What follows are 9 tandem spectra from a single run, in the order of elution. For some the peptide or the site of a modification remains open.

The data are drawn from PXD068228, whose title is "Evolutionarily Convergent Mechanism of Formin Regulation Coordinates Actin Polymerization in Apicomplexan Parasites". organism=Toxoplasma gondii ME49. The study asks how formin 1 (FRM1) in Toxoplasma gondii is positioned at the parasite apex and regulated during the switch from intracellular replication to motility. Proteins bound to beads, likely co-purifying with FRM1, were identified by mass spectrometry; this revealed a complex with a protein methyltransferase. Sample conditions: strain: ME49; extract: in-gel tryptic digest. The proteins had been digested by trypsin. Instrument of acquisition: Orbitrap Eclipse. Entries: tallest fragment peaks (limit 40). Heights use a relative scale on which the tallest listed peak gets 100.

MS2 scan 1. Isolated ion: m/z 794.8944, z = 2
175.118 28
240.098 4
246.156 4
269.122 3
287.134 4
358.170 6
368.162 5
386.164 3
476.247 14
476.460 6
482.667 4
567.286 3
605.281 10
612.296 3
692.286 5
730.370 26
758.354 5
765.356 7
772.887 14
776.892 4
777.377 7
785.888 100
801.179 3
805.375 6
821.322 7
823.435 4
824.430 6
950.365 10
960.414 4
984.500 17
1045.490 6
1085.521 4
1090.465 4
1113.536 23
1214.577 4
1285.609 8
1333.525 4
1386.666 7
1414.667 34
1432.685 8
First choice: unknown

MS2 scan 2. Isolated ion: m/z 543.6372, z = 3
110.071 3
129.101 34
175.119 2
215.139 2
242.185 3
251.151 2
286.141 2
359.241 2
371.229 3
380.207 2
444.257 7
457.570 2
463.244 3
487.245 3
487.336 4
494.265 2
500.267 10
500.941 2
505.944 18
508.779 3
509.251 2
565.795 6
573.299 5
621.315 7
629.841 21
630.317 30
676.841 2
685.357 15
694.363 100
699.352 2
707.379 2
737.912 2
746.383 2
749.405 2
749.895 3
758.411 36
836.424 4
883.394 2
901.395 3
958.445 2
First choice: no confident match

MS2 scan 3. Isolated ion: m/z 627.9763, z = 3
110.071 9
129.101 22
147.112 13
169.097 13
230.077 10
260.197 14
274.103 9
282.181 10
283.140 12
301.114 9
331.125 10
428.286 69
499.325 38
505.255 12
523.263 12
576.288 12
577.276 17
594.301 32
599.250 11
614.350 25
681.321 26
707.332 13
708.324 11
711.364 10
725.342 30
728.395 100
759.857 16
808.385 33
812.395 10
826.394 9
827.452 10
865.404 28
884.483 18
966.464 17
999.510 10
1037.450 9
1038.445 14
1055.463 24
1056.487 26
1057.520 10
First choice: QGHTVAMTGDGVNDAPALK
Confidence in the match: confident, 99%
Theoretical neutral mass: 1880.9051 Da
Fragment matches: y1+ at 147.112, y2+ at 260.197, y4+ at 428.286, y5+ at 499.325, y6+ at 614.350, y7+ at 728.395, y9+ at 884.483, y10+ at 999.510, b5+ at 523.263, b6+ at 594.301, b7+ at 725.342, b8+ at 826.394, b11+ at 1055.463, y1-H2O+ at 129.101, y7-NH3+ at 711.364, b5-H2O+ at 505.255, b6-H2O+ at 576.288, b6-NH3+ at 577.276, b7-H2O+ at 707.332, b8-H2O+ at 808.385, b9-H2O+ at 865.404, b11-H2O+ at 1037.450, AP internal at 169.097, ND internal at 230.077, TGD internal at 274.103, PAL internal at 282.181, NDA internal at 301.114, TGDG internal at 331.125, Imm-H at 110.071

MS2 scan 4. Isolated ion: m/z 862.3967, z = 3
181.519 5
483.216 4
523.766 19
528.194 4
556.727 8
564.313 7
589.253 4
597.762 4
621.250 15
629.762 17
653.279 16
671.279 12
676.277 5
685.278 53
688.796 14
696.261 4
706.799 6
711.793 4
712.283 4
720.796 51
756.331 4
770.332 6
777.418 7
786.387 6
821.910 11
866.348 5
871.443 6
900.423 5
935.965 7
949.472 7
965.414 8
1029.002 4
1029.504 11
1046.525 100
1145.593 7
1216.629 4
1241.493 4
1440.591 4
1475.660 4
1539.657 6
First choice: SVEM[Oxidation]HHEVM[Oxidation]EQAVPGDNVGFNVK
Confidence in the match: probable, 90%
Theoretical neutral mass: 2584.1686 Da
Fragment matches: y5+ at 564.313, y7+ at 777.418, y9+ at 949.472, y10+ at 1046.525, y10++ at 523.766, y11+ at 1145.593, y12+ at 1216.629, b7+ at 866.348, b8+ at 965.414, b9++ at 556.727, b10+ at 1241.493, b10++ at 621.250, b11++ at 685.278, b12+ at 1440.591, b12++ at 720.796, b13+ at 1539.657, b13++ at 770.332, y10-NH3+ at 1029.504, b11-H2O++ at 676.277, b12-H2O++ at 711.793, b12-NH3++ at 712.283, b13-CH4SO+ at 1475.660, PGDNV internal at 483.216

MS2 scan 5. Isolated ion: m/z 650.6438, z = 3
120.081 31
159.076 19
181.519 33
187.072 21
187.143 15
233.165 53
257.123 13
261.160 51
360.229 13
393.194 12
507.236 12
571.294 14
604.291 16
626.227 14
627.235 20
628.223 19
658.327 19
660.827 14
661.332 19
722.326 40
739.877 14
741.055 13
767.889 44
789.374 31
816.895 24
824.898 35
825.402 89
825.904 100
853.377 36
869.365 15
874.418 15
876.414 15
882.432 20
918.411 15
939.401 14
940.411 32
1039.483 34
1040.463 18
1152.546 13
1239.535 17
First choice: AANAGGVAVSGLEMSQNAM[Oxidation]R
Confidence in the match: probable, 90%
Theoretical neutral mass: 1948.9095 Da
Fragment matches: y3+ at 393.194, y4+ at 507.236, y6+ at 722.326, y7+ at 853.377, y11+ at 1239.535, b3+ at 257.123, y5-CH4SO+ at 571.294, y6-CH4SO+ at 658.327, y7-CH4SO+ at 789.374, y8-CH4SO+ at 918.411

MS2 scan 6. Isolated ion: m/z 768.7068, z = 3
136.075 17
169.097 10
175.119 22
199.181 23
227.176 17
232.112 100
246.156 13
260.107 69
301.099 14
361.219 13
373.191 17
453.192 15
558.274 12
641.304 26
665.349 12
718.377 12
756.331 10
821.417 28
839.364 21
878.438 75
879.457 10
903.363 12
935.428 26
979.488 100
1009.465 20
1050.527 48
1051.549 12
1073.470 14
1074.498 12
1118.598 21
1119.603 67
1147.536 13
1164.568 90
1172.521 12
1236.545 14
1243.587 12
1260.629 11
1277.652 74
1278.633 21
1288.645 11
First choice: QFGHLVLTTAYGIM[Oxidation]DHEEAR
Confidence in the match: probable, 90%
Theoretical neutral mass: 2303.1005 Da
Fragment matches: y1+ at 175.119, y2+ at 246.156, y5+ at 641.304, y6+ at 756.331, y7+ at 903.363, y9+ at 1073.470, y10+ at 1236.545, y7-CH4SO+ at 839.364, y9-CH4SO+ at 1009.465, b4-NH3+ at 453.192, b6-NH3+ at 665.349, b10-NH3+ at 1051.549, Imm-Y at 136.075

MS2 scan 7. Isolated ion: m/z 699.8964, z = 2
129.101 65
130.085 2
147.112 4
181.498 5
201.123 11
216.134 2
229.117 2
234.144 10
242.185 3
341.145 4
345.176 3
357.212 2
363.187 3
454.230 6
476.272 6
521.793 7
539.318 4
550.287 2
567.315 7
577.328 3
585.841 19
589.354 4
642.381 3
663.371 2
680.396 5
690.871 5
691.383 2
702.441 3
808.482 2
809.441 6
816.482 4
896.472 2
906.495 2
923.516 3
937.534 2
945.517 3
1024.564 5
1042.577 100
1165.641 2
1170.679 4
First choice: DLKPENLLLESK
Confidence in the match: confident, 99%
Theoretical neutral mass: 1397.7766 Da
Fragment matches: y1+ at 147.112, y2+ at 234.144, y3+ at 363.187, y4+ at 476.272, y5+ at 589.354, y6+ at 702.441, y7+ at 816.482, y8+ at 945.517, y9+ at 1042.577, y9++ at 521.793, y10+ at 1170.679, y10++ at 585.841, y11++ at 642.381, b2+ at 229.117, b3+ at 357.212, b8+ at 923.516, b10+ at 1165.641, y1-H2O+ at 129.101, y1-NH3+ at 130.085, y2-H2O+ at 216.134, y3-H2O+ at 345.176, y9-H2O+ at 1024.564, y10-NH3++ at 577.328, b8-NH3+ at 906.495, a2+ at 201.123, precursor-NH3++ at 691.383, LK internal at 242.185, PEN internal at 341.145, PENL internal at 454.230, PENLL internal at 567.315, PENLLL internal at 680.396

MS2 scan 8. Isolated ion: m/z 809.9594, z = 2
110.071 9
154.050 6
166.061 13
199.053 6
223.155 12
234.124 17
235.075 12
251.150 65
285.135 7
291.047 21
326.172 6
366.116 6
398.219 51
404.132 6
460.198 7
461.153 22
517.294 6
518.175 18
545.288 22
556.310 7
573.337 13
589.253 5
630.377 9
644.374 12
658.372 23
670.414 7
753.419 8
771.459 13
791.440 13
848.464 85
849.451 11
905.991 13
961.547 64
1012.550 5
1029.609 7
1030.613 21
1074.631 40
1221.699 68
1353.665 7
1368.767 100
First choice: LHFFLIGFAPLTSR
Confidence in the match: confident, 99%
Theoretical neutral mass: 1617.9031 Da
Fragment matches: y5+ at 573.337, y6+ at 644.374, y7+ at 791.440, y8+ at 848.464, y9+ at 961.547, y10+ at 1074.631, y11+ at 1221.699, y12+ at 1368.767, y13++ at 753.419, b2+ at 251.150, b3+ at 398.219, b4+ at 545.288, b5+ at 658.372, b6+ at 771.459, y5-NH3+ at 556.310, a2+ at 223.155, a4+ at 517.294, a5+ at 630.377, HF internal at 285.135, Imm-H at 110.071

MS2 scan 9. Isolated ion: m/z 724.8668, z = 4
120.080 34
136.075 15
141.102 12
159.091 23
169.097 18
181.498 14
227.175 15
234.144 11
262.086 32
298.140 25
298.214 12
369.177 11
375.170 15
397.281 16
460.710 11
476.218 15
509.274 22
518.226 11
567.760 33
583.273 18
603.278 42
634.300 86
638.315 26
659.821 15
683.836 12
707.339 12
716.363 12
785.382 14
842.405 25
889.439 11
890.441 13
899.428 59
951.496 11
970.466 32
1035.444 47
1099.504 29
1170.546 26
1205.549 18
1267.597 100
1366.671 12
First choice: NM[Oxidation]ITGTSQADVALLVVPAEAGGFEGAFSK
Confidence in the match: confident, 99%
Theoretical neutral mass: 2895.4324 Da
Fragment matches: y2+ at 234.144, y5+ at 509.274, y6+ at 638.315, y7+ at 785.382, y8+ at 842.405, y9+ at 899.428, y10+ at 970.466, y11+ at 1099.504, y12+ at 1170.546, y13+ at 1267.597, y13++ at 634.300, y14+ at 1366.671, y14++ at 683.836, b2+ at 262.086, b3+ at 375.170, b4+ at 476.218, b10+ at 1035.444, b12+ at 1205.549, PA-CO internal at 141.102, PA internal at 169.097, LL internal at 227.175, PAE internal at 298.140, ALL internal at 298.214, PAEA internal at 369.177, VALL internal at 397.281, Imm-F at 120.080